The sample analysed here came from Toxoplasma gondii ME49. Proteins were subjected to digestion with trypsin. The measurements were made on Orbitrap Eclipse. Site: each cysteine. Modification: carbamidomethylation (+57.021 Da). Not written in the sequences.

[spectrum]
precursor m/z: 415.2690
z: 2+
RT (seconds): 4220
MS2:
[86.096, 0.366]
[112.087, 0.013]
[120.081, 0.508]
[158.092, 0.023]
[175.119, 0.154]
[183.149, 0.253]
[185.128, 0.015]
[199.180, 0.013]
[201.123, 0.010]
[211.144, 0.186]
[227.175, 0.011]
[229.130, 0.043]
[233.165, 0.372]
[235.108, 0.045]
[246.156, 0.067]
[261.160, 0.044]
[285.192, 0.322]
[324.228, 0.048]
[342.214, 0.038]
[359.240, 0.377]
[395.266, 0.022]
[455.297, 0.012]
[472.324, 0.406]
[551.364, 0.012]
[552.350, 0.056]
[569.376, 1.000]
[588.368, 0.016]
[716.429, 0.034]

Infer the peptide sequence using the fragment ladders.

The neutral mass is 828.523 Da for the 2+ precursor at m/z 415.2690.

Start at 19.018 (water plus a proton) and follow the y series from the C-terminus:
y1 175.119: +156.101 = R
y2 246.156: +71.037 = A
y3 359.240: +113.084 = L/I
y4 472.324: +113.084 = L/I
y5 569.376: +97.052 = P
Gap between the last y ion and the whole peptide (MH+): 260.15 = maybe F + L/I; order not shown

Combined: [260.15 Da]PLLAR. These steps give only the mass of each gap. L is written for L/I.

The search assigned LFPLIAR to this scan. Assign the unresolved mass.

LF accounts for the 260.15 gap (calc. 260.152).
Whole peptide: calculated 828.522 Da, measured 828.523.

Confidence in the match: 99%
Peak identities: [(86.096, "L/I immonium"), (112.087, "R-NH3 immonium"), (120.081, "F immonium"), (158.092, "y1-NH3"), (175.119, "y1"), (183.149, "PL-CO internal"), (185.128, "IA internal"), (199.180, "LI-CO internal"), (211.144, "PL internal"), (227.175, "LI internal"), (229.130, "y2-NH3"), (233.165, "a2"), (246.156, "y2"), (261.160, "b2"), (285.192, "y5++"), (324.228, "PLI internal"), (342.214, "y3-NH3"), (359.240, "y3"), (395.266, "PLIA internal"), (455.297, "y4-NH3"), (472.324, "y4"), (552.350, "y5-NH3"), (569.376, "y5")]